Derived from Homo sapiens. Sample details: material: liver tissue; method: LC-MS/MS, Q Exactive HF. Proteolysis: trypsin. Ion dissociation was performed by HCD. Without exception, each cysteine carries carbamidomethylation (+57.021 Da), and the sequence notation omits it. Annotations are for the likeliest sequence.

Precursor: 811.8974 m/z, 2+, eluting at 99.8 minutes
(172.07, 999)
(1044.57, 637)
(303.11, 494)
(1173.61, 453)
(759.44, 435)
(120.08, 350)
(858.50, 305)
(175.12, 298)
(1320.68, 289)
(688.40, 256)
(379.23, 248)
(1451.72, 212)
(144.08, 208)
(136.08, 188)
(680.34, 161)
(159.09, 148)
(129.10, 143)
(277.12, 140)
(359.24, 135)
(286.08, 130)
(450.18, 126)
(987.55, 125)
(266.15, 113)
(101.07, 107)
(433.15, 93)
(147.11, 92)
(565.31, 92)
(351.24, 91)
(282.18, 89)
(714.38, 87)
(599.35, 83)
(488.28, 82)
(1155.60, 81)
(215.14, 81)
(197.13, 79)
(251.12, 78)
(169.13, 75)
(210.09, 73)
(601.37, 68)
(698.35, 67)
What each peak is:
y(1) +R	175.12
y(3) +AL	359.24
y(4) +E	488.28
y(5) +L	601.37
y(6) +S	688.40
y(7) +A	759.44
y(8) +V	858.50
y(9) +E	987.55
y(10) +G	1044.57
y(11) +E	1173.61
y(12) +F	1320.68
y(13) +M	1451.72
b(1) +[Carbamyl]-Q	172.07
b(2) +M	303.11
b(3) +F	450.18
y(11)-H2O	1155.60
b(2)-NH3	286.08
b(3)-NH3	433.15
a(1)	144.08
int FE	277.12
imm. Q	101.07
imm. F	120.08
Call: [Carbamyl]-QMFEGEVASLEALR
P(correct): 99%
PTMs: carbamylation on the N-terminus
Elemental formula: C69H111N19O24S
Backbone bonds with an ion: 12 of 13
Protein: Fructosamine-3-kinase (FN3K, Q9H479)
Neutral mass: 1621.780 Da